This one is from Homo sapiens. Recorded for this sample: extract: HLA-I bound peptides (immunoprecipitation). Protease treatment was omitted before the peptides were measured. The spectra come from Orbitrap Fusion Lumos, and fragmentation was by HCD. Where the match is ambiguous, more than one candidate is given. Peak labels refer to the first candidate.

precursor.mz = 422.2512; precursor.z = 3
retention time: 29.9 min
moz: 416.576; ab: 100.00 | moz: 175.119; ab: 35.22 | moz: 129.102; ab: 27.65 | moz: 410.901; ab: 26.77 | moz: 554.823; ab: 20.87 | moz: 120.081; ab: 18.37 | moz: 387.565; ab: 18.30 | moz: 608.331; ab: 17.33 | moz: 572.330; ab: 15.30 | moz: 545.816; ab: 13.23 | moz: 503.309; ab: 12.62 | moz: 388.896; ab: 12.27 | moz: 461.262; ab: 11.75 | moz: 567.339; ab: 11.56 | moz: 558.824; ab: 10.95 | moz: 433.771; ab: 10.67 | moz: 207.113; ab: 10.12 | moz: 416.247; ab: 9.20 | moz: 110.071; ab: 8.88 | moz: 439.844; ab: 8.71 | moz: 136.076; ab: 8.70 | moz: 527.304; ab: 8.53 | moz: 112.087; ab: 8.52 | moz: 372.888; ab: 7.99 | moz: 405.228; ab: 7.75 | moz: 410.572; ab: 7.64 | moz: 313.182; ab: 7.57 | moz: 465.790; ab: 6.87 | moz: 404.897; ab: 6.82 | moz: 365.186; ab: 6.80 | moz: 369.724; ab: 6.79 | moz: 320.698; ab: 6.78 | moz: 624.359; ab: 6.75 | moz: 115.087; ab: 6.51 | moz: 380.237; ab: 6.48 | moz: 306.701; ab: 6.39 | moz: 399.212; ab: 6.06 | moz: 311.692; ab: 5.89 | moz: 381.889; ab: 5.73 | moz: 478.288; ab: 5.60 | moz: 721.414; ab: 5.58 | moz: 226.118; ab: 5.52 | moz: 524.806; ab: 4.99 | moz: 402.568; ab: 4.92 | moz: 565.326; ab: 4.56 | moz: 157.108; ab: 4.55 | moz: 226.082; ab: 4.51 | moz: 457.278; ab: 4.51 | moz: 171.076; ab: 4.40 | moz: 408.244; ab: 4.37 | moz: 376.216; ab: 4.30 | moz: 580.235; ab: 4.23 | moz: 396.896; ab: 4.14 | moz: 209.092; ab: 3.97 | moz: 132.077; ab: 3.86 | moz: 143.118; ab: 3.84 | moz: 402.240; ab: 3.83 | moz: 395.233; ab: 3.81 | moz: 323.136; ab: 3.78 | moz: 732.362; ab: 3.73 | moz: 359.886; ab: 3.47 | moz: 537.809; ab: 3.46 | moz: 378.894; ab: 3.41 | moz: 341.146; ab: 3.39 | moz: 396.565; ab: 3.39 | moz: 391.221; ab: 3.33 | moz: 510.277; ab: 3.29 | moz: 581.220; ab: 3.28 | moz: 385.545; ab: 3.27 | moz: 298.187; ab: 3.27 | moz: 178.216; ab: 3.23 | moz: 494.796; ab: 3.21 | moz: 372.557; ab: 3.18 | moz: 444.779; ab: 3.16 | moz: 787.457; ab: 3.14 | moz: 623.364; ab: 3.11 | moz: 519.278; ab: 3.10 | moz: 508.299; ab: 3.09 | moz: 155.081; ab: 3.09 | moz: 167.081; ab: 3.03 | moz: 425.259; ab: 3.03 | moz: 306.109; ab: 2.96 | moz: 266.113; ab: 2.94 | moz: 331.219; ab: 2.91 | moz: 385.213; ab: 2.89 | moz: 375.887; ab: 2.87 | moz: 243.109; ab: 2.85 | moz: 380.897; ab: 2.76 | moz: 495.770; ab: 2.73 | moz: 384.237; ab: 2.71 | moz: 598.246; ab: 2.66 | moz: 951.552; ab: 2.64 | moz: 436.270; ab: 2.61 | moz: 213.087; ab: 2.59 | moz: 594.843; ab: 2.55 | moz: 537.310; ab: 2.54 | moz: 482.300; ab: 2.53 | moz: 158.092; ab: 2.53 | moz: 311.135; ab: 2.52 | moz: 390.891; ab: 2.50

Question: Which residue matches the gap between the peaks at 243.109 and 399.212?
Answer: gap=156.103; residue=arginine (R); residue mass=156.101

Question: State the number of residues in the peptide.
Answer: Peptide length = 9 residues.

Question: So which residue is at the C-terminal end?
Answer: Arginine [R].

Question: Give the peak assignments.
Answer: 416.576 [p-NH3³⁺], 175.119 [y1], 120.081 [immonium F], 608.331 [y4-NH3], 545.816 [b8²⁺], 503.309 [y7-NH3²⁺], 461.262 [y3-NH3], 567.339 [y8-NH3²⁺], 433.771 [y6²⁺], 416.247 [p-H2O³⁺], 527.304 [b4], 112.087 [immonium R-NH3], 313.182 [y4²⁺], 369.724 [y5²⁺], 320.698 [b5²⁺], 399.212 [b3], 311.692 [b5-H2O²⁺], 478.288 [y3], 721.414 [y5-NH3], 157.108 [y1-H2O], 226.082 [b2-NH3], 510.277 [b4-NH3], 787.457 [b6], 623.364 [b5-NH3], 425.259 [y6-NH3²⁺], 331.219 [y2], 243.109 [b2], 384.237 [y8³⁺], 158.092 [y1-NH3]

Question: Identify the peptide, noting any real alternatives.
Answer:
#1 NQRKLFFRR, 0.99